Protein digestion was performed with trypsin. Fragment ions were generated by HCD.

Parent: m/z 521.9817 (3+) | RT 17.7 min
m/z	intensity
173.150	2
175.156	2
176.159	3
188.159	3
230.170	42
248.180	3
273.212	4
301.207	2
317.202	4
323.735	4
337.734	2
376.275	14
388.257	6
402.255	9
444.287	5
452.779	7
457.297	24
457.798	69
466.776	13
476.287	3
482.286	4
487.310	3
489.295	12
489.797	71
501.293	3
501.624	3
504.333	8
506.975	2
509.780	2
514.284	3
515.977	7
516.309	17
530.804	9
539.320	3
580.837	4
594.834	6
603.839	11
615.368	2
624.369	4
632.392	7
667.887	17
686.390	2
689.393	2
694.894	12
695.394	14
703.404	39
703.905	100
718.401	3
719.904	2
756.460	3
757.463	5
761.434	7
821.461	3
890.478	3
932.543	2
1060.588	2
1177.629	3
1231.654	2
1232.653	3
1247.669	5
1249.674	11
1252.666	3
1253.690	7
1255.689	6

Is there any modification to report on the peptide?
Yes, modified as follows: a TMT 6/10/11-plex tag on the N-terminus, a TMT 6/10/11-plex tag on K2 and a TMT 6/10/11-plex tag on K7.

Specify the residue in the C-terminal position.
That is lysine (K).

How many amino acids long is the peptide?
Its length is 7 residues.

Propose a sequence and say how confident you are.
1) [TMT6plex]-SK[TMT6plex]EEQQK[TMT6plex] (0.99)

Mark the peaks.
- y1, 376.275
- y2, 504.333
- y3, 632.392
- y4, 761.434
- y5, 890.478
- y6++, 624.369
- b1, 317.202
- b2++, 337.734
- b3++, 402.255
- b4, 932.543
- b4++, 466.776
- b5++, 530.804
- b6++, 594.834
- y2-NH3, 487.310
- y3-NH3, 615.368
- parent-H2O+++, 515.977
- parent-NH3+++, 516.309
- whole tag, 230.170

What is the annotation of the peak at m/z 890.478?
That's y5 at m/z 890.478, in other words the last 5 residues (EEQQK), charge 1+.